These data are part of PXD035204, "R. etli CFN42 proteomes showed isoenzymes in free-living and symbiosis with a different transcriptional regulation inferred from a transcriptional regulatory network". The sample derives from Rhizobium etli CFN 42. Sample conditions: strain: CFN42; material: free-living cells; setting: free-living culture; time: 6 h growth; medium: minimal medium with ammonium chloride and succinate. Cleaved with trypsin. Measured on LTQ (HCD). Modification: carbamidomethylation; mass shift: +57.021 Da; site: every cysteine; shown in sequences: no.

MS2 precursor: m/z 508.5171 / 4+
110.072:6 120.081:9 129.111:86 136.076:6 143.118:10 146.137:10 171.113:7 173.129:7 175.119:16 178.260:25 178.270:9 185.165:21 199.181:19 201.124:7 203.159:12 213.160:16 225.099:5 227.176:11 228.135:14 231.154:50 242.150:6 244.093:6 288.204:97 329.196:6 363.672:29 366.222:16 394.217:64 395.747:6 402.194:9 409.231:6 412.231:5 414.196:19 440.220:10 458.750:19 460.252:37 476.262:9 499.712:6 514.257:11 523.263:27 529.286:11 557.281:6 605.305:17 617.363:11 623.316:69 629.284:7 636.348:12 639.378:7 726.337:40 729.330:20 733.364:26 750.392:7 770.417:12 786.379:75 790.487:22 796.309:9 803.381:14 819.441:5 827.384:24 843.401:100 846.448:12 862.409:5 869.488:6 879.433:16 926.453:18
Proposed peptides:
#1 HSLGQLNELIVTPDMHAR (prob. 99%)
PTMs: none
Molecular formula: C87H143N27O27S
Explained intensity: 22%
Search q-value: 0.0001
Observed mass: 2030.039 Da
Order taken from the database: H1-S2, L3-Q5, M15-A17
Explained peaks:
110.072 6 H immonium
120.081 9 ?
129.111 86 ?
136.076 6 ?
143.118 10 ?
146.137 10 ?
171.113 7 ?
173.129 7 ?
175.119 16 y1
178.260 25 ?
178.270 9 ?
185.165 21 ?
199.181 19 ?
201.124 7 ?
203.159 12 ?
213.160 16 ?
225.099 5 b2
227.176 11 ?
228.135 14 ?
231.154 50 ?
242.150 6 ?
244.093 6 ?
288.204 97 ?
329.196 6 ?
363.672 29 y6²⁺
366.222 16 ?
394.217 64 ?
395.747 6 ?
402.194 9 ?
409.231 6 ?
412.231 5 ?
414.196 19 y7²⁺
440.220 10 b8²⁺
458.750 19 ?
460.252 37 ?
476.262 9 ?
499.712 6 ?
514.257 11 y4
523.263 27 b5
529.286 11 ?
557.281 6 ?
605.305 17 ?
617.363 11 ?
623.316 69 ?
629.284 7 y5
636.348 12 b6
639.378 7 ?
726.337 40 y6
729.330 20 ?
733.364 26 b7-NH3
750.392 7 b7
770.417 12 ?
786.379 75 ?
790.487 22 ?
796.309 9 ?
803.381 14 ?
819.441 5 ?
827.384 24 y7
843.401 100 ?
846.448 12 ?
862.409 5 b8-NH3
869.488 6 ?
879.433 16 b8
926.453 18 y8